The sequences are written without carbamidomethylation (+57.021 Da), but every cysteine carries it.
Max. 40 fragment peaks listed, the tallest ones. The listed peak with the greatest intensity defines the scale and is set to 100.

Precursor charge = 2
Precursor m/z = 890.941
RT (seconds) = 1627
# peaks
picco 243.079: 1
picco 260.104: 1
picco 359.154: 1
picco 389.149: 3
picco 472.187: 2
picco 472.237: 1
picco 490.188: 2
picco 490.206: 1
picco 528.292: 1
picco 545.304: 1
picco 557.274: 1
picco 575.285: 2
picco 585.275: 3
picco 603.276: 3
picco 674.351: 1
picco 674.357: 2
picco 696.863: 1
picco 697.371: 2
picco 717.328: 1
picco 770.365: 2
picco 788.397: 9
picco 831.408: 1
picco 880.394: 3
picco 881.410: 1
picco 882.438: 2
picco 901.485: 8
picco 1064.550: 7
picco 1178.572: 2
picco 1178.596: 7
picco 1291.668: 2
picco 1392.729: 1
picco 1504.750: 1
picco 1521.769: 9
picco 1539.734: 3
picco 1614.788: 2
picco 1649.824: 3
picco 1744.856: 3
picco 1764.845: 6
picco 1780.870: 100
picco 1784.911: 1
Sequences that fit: {"MQETLNYINENKQR": "almost certain, 99%"}
Formula: C74H121N23O26S; Calculated monoisotopic mass: 1779.8574 Da; Matched intensity: 87%; Bonds covered: 9 of 13; Order not fixed by the main ion series: E10-R14
Peak identities: {"1780.870": "precursor", "788.397": "y6", "1521.769": "y12", "901.485": "y7", "1178.596": "y9", "1064.550": "y8", "1649.824": "y13", "389.149": "b3", "585.275": "b5-H2O", "880.394": "b7", "603.276": "b5", "882.438": "precursor-NH3²⁺", "1291.668": "y10", "674.357": "y5", "472.187": "b4-H2O", "575.285": "a5", "490.188": "b4", "697.371": "y11²⁺ iso1", "359.154": "internal-QET", "717.328": "b6", "472.237": "internal-QETL", "243.079": "b2-NH3", "1504.750": "y12-NH3", "528.292": "y4-NH3", "696.863": "y11²⁺", "1392.729": "y11", "260.104": "b2"}

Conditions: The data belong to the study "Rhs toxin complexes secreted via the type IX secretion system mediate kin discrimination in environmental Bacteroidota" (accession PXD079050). Species sampled: Chryseobacterium nematophagum. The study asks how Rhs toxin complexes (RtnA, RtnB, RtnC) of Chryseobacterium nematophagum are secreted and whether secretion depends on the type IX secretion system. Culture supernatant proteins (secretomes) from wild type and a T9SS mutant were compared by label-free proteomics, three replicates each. Sample details: material: culture supernatant (secreted proteins); time: overnight culture; extract: TCA precipitation. The peptides result from digestion with trypsin. Data were collected on timsTOF HT.